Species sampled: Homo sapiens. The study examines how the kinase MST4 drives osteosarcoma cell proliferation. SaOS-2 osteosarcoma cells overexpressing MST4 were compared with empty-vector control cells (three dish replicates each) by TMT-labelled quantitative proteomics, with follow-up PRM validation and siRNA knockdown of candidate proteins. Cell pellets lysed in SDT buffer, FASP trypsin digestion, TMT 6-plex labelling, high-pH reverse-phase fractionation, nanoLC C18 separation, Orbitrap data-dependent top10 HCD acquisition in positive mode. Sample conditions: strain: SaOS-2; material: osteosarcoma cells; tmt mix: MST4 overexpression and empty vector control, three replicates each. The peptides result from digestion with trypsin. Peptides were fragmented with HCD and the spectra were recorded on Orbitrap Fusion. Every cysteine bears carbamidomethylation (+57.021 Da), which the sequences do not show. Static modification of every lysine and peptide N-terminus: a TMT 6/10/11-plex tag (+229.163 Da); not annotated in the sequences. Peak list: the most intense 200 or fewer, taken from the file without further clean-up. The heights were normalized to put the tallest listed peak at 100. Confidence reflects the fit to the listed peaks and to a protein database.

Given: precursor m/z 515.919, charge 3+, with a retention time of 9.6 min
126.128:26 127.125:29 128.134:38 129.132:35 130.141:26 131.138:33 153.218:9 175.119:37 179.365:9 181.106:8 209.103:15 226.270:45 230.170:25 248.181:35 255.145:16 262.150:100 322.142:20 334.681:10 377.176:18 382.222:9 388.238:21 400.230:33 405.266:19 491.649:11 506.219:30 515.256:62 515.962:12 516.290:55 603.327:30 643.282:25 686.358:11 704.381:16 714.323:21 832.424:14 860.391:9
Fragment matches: {"175.119": "y1", "262.150": "y2", "377.176": "y3", "506.219": "y4", "643.282": "y5", "322.142": "y5(2+)", "388.238": "b2", "603.327": "b4", "704.381": "b5", "686.358": "b5-H2O", "181.106": "internal AH-CO", "209.103": "internal AH", "230.170": "intact tag", "126.128": "reporter", "127.125": "reporter", "128.134": "reporter", "129.132": "reporter", "130.141": "reporter", "131.138": "reporter"}
Suggested sequence: ASQSTQAHEN(deam)SR (0.99)
Chemical formula: C58[13C]4H101N20[15N]O25; Theoretical neutral mass: 1544.7382 Da; Bond coverage: 8 of 11; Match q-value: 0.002; Neutral mass: 1544.735 Da; Stretches of unproven order: A1-S2, Q3-S4, Q6-A7